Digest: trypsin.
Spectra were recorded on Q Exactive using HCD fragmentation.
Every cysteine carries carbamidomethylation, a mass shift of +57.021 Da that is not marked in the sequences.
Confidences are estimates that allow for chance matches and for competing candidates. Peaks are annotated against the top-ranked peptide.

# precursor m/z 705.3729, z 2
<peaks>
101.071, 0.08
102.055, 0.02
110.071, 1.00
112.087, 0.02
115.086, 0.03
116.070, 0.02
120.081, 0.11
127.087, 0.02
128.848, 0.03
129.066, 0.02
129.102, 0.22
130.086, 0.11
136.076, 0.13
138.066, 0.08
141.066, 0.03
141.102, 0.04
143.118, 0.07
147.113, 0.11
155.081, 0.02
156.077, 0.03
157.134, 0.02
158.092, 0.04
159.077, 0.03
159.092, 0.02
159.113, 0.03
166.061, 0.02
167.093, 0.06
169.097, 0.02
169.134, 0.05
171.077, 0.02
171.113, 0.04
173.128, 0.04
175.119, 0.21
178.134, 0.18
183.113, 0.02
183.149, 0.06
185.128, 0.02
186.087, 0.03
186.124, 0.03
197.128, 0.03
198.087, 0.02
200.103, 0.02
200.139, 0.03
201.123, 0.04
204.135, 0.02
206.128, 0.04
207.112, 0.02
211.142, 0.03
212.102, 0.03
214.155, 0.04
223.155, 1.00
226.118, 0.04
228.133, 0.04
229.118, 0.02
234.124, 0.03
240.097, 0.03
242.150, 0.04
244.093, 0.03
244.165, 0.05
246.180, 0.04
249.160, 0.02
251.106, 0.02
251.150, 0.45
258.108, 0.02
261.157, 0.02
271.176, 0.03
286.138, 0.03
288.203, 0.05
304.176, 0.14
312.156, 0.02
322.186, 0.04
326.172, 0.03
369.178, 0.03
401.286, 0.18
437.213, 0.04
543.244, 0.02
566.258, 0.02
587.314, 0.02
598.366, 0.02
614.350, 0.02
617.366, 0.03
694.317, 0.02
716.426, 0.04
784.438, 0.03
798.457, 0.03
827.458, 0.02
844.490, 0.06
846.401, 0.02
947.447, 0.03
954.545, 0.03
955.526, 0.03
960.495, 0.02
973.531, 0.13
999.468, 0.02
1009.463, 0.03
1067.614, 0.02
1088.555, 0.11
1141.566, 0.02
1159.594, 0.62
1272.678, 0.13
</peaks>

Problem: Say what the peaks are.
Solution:
| m/z | ion |
|---|---|
| 101.071 | imm Q |
| 102.055 | imm E |
| 110.071 | imm H |
| 112.087 | imm R-NH3 |
| 157.134 | internal IA-CO |
| 158.092 | y1-NH3 |
| 173.128 | internal VT-CO |
| 175.119 | y1 |
| 183.113 | internal VT-H2O |
| 185.128 | internal IA |
| 200.139 | internal QV-CO |
| 201.123 | internal VT |
| 223.155 | a2 |
| 228.133 | internal QV |
| 229.118 | internal DI |
| 240.097 | internal EQ-H2O |
| 251.150 | b2 |
| 258.108 | internal EQ |
| 271.176 | y2-NH3 |
| 288.203 | y2 |
| 304.176 | b3-H2O |
| 322.186 | b3 |
| 401.286 | y3 |
| 437.213 | b4 |
| 566.258 | b5 |
| 617.366 | y5 |
| 694.317 | b6 |
| 716.426 | y6 |
| 827.458 | y7-NH3 |
| 844.490 | y7 |
| 955.526 | y8-H2O |
| 973.531 | y8 |
| 1009.463 | b9 |
| 1088.555 | y9 |
| 1159.594 | y10 |
| 1272.678 | y11 |

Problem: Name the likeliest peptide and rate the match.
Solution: HIADEQVTDILR [0.99]

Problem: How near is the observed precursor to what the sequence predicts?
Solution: The calculated m/z equals 705.3728; accordingly, the error equals +0.1 ppm.

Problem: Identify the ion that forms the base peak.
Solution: The ion observed at m/z 110.071 is imm H. It represents the immonium ion of histidine.

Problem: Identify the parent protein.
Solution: Phenylalanine--tRNA ligase beta subunit (pheT, Q8XE32), residues 420 to 431.

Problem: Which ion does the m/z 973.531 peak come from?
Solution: m/z 973.531 is identified as y8, representing the last 8 residues (EQVTDILR), charge 1+.